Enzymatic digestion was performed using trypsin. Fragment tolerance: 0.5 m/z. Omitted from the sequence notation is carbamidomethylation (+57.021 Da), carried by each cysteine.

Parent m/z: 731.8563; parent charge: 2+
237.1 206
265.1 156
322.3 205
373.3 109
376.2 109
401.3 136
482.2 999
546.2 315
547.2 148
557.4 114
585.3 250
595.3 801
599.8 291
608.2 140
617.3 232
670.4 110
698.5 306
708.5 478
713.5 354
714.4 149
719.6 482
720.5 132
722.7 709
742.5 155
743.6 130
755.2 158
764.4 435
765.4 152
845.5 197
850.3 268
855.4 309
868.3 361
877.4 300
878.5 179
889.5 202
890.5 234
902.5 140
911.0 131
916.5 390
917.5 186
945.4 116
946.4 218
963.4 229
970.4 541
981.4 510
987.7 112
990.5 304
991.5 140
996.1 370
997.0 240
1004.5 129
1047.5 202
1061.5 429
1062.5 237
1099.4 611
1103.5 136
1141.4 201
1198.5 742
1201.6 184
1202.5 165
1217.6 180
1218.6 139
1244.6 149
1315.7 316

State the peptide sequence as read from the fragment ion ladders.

In neutral form, the 2+ precursor at m/z 731.8563 has a mass of 1461.698 Da.

y-ion ladder, read starting at the C-terminus, from H2O plus a proton (19.018):
y? 482.2: +463.2 = a stretch of undetermined residues
y? 595.3: +113.1 = L/I
y? 708.5: +113.2 = L/I
y? 855.4: +146.9 = F
y? 970.4: +115.0 = D
y? 1099.4: +129.0 = E
y? 1198.5: +99.1 = V
How far from the last y ion to MH+? 264.2 = a gap that could be T + Y

The b series is read from the N-terminus and starts from a proton (1.007):
b2 265.1: +264.1 = a gap that could be T + Y
b? 608.2: +343.1 = a stretch of undetermined residues
b? 755.2: +147.0 = F
b? 868.3: +113.1 = L/I
b? 981.4: +113.1 = L/I
b? 1141.4: +160.0 = C(+57.02)
Step from the last b ion to MH+ less water: 303.3 = a gap that could be F + R, or M(+15.99) + R

The steps fix [264.1 Da]VEDFLLC[303.3 Da], where a mass stands for residues that they leave open. Read L as L or I.

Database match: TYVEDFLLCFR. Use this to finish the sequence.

TY weighs 264.111, for the gap of 264.1.
FR weighs 303.170, for the gap of 303.3.
The whole peptide comes to 1461.696 Da, against 1461.698 measured.

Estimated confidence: confident, 99%
Matched peaks: 482.2 (y3 +CFR) | 595.3 (y4 +L) | 708.5 (y5 +L) | 855.4 (y6 +F) | 970.4 (y7 +D) | 1099.4 (y8 +E) | 1198.5 (y9 +V) | 599.8 (y9 2+) | 265.1 (b2 +TY) | 608.2 (b5 +VED) | 755.2 (b6 +F) | 868.3 (b7 +L) | 981.4 (b8 +L) | 1141.4 (b9 +C) | 850.3 (b7-H2O) | 963.4 (b8-H2O) | 237.1 (a2) | 722.7 (p-H2O 2+)